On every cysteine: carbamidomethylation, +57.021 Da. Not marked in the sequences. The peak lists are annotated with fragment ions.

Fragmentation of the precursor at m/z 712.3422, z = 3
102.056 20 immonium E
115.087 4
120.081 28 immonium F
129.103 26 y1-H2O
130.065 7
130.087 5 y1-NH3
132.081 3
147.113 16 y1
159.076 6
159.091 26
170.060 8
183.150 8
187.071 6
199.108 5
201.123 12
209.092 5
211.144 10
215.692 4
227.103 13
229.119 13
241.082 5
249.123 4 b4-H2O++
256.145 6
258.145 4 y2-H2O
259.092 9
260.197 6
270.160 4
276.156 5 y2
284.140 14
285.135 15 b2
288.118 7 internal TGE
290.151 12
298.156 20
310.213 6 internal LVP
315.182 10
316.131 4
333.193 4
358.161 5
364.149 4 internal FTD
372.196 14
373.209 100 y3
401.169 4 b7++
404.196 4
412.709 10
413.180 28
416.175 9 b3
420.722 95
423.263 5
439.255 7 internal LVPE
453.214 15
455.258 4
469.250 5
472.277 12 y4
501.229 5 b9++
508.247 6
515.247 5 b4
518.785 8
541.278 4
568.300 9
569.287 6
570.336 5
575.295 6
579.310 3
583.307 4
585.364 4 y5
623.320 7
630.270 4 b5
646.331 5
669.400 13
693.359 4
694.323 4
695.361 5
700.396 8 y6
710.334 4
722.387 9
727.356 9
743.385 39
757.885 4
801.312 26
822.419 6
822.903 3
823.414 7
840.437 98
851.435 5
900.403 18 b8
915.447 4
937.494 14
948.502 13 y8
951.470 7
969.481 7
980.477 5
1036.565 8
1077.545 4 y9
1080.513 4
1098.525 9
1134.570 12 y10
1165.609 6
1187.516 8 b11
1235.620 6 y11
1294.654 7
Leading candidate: FHMVDGNVTGEFTDLVPEK
Conf.: high, 99%
Modified residues: none
Molecular formula: C95H143N23O31S
Precursor error: +0.3 ppm
Share of listed intensity explained: 31%
Backbone bonds with an ion: 15 of 18
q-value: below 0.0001
Protein match: Activator of 90 kDa heat shock protein ATPase homolog 1 (Ahsa1, Q8BK64)
Measured neutral mass: 2134.005 Da
Stretches of unproven order: F1-H2, G6-N7, F12-T13
Probable co-eluting peptide: WKPWEPLVEEPPANQWK (3+, m/z 712.03): 315.182 is b2, 333.193 is y2, 575.295 is y4, 646.331 is y5, 727.356 is b5, 743.385 is y6, 840.437 is y7, 937.494 is b7, 969.481 is y8, 1036.565 is b8, 1098.525 is y9, 1165.609 is b9, 1294.654 is b10

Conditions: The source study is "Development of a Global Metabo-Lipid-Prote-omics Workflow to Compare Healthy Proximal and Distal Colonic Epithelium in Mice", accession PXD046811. Sample species: Mus musculus. Sample conditions: genotype: wild type; health: healthy. The sample was digested using trypsin. Fragment spectra were generated by HCD and measured on Q Exactive HF-X.